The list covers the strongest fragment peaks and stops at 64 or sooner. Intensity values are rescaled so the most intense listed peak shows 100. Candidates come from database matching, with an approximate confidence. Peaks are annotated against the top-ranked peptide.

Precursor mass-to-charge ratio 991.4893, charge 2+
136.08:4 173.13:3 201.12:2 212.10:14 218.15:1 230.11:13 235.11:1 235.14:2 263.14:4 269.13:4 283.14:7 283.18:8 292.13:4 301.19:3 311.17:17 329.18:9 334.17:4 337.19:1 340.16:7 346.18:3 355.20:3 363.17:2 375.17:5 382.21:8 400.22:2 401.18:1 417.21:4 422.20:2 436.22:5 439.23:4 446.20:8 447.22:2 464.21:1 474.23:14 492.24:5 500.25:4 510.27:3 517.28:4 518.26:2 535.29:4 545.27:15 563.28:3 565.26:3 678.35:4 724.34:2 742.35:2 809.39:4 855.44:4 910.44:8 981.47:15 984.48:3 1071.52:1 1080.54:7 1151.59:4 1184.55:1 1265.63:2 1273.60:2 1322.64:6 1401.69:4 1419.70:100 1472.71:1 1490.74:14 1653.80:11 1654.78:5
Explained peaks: 218.15 y2 +AK | 436.22 y4 +SM | 565.26 y5 +E | 678.35 y6 +I | 809.39 y7 +M | 910.44 y8 +T | 981.47 y9 +A | 1080.54 y10 +V | 1151.59 y11 +A | 1265.63 y12 +N | 1322.64 y13 +G | 1419.70 y14 +P | 1490.74 y15 +A | 1653.80 y16 +Y | 230.11 b3 +GAT | 329.18 b4 +V | 492.24 b5 +Y | 563.28 b6 +A | 201.12 y2-NH3 | 1401.69 y14-H2O | 1472.71 y15-H2O | 212.10 b3-H2O | 311.17 b4-H2O | 474.23 b5-H2O | 545.27 b6-H2O | 984.48 b11-NH3 | 301.19 a4 | 535.29 a6 | 235.11 internal YA | 235.14 internal VY-CO | 263.14 internal VY | 269.13 internal PGN | 340.16 internal APGN | 439.23 internal PGNAV | 510.27 internal PGNAVA | 136.08 imm Y
ID: GATVYAPGNAVATMIESMAK
Confidence: high
Mods: none
Calculated mass: 1980.9649 Da
Mass error: -0.4 ppm
Explained intensity: 77%
Bond coverage: 15 of 19
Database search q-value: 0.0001
Protein's organism: Nitrososphaera viennensis
Measured neutral mass: 1980.964 Da
Stretches of unproven order: G1-T3, S17-M18, A19-K20

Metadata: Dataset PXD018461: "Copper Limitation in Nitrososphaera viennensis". The sample comes from Nitrososphaera viennensis EN76. The sample: strain: EN76; material: cells; treatment: copper limitation (TETA chelator); time: 13 days; extract: TRIzol protein extract. The digest was prepared with trypsin. What were the spectra measured on? Q Exactive Plus. Fragments with a clear isotope pattern were recalculated as singly charged ions.